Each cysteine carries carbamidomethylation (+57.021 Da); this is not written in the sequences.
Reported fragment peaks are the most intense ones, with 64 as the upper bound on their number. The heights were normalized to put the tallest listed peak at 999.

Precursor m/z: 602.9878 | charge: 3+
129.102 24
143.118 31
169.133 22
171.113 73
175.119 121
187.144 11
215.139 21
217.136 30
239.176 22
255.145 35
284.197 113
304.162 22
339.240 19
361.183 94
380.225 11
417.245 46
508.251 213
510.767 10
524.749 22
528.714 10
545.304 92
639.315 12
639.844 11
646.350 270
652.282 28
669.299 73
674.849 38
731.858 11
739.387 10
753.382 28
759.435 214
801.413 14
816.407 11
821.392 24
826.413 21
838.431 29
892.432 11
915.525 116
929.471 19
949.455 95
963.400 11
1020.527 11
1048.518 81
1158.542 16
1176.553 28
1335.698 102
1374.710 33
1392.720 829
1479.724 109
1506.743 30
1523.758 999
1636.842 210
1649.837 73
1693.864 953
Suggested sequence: unknown
Observed mass: 1805.942 Da

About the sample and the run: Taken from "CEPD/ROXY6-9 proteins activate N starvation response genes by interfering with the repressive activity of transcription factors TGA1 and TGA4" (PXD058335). Source organism: Arabidopsis thaliana. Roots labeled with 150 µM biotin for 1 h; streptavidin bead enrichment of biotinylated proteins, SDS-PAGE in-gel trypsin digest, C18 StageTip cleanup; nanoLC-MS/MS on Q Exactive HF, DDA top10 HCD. Sample conditions: strain: Col-0; material: root; treatment: biotin 150 µM, 1 h; extract: streptavidin pull-down of biotinylated proteins. Protease used: trypsin. Instrument: Q Exactive HF. Fragment peaks have been charge-reduced to 1+ wherever their charge could be determined.